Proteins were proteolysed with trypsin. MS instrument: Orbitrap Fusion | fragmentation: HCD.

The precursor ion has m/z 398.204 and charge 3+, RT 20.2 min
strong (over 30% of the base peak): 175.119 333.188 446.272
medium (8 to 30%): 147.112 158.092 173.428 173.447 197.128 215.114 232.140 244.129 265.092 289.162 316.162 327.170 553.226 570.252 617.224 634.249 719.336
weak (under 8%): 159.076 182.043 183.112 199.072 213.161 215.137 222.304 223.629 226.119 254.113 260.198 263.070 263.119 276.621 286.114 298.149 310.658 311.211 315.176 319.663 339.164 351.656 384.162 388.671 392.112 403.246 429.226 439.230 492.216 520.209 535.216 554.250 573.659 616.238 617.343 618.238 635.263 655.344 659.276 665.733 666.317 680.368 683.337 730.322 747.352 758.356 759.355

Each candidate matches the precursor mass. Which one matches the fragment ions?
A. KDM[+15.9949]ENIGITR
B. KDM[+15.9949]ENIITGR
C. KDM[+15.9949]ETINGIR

The answer is B. The b and y ions that match come to 5 for A, 7 for B and 3 for C.

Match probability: 0.99
Interpreted peaks: 158.092 (y(1)-NH3), 159.076 (internal TG), 175.119 (y(1)), 197.128 (internal IT-H2O), 215.114 (y(2)-NH3), 215.137 (internal IT), 226.119 (b(2)-H2O), 232.140 (y(2)), 244.129 (b(2)), 263.070 (internal DM[+15.9949]), 315.176 (y(3)-H2O), 316.162 (y(3)-NH3), 333.188 (y(3)), 392.112 (internal DM[+15.9949]E), 446.272 (y(4)), 492.216 (a(4)), 520.209 (b(4)), 570.252 (b(5)-CH4SO), 616.238 (b(5)-H2O), 617.224 (b(5)-NH3), 634.249 (b(5)), 683.337 (b(6)-CH4SO)